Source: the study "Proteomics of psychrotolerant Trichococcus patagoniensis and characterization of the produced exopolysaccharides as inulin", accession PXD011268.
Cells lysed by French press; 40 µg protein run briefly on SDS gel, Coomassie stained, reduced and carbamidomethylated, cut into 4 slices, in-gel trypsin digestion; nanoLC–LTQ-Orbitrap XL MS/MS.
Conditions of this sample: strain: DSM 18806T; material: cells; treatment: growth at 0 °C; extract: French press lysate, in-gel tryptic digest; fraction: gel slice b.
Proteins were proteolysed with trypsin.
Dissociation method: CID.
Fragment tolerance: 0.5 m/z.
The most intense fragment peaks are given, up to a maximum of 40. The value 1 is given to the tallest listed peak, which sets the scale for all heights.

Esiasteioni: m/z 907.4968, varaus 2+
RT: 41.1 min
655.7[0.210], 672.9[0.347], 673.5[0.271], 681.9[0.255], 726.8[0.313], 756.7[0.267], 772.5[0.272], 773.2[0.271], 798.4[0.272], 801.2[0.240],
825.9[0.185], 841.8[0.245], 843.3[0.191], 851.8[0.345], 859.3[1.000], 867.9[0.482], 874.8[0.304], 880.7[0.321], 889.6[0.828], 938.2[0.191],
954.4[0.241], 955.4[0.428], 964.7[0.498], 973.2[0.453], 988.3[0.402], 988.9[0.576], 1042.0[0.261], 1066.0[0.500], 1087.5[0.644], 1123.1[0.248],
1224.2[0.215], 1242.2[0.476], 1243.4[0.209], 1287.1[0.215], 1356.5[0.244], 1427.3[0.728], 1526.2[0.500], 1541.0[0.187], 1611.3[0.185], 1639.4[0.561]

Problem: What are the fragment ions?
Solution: y6 at 673.5 | y14++ at 773.2 | y15++ at 801.2 | y8 at 859.3 | b9-NH3 at 938.2 | b9 at 955.4 | y9 at 988.3 | y10 at 1087.5 | b12-H2O at 1224.2 | b12 at 1242.2 | b12 isotope at 1243.4 | b13 at 1356.5 | b14 at 1427.3

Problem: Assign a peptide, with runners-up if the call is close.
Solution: VIGQEEAVESVTNAVLR
Conf.: 99%
Close rivals: none

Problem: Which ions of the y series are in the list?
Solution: y6, y8, y9, y10, y14 and y15.

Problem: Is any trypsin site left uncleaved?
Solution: It has none.

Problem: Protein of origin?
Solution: Chaperone protein ClpB (clpB, A0A2T5IAE4), residues 576 to 592.

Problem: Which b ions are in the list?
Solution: b9, b12, b13 and b14.